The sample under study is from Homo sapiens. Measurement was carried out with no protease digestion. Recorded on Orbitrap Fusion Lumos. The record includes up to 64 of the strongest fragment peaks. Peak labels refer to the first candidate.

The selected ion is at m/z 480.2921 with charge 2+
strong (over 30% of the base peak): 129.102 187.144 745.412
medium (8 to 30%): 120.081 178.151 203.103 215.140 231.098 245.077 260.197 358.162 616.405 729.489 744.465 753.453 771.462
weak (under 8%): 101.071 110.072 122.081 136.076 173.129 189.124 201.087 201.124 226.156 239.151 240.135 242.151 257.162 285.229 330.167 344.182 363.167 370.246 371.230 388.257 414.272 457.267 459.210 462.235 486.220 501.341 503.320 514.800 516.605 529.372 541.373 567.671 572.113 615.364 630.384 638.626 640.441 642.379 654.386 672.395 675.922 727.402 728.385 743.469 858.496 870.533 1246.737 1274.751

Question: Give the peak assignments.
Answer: 189.12 [y2]; 203.10 [a2]; 231.10 [b2]; 344.18 [b3]; 414.27 [int. KSVV]; 457.27 [b4]; 503.32 [y5]; 616.41 [y6]; 654.39 [b6-H2O]; 672.40 [b6]; 729.49 [y7]; 743.47 [a7]; 753.45 [b7-H2O]; 771.46 [b7]; 870.53 [b8]

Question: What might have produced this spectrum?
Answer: TEILKSVVA
Assignment confidence: 99%
Looks chimeric with: TIDEIQKL/2 at m/z 480.27, with 215.14 [b2]; 260.20 [y2]; 330.17 [b3]; 388.26 [y3]; 459.21 [b4]; 501.34 [y4]; 630.38 [y5]; 745.41 [y6]; 858.50 [y7]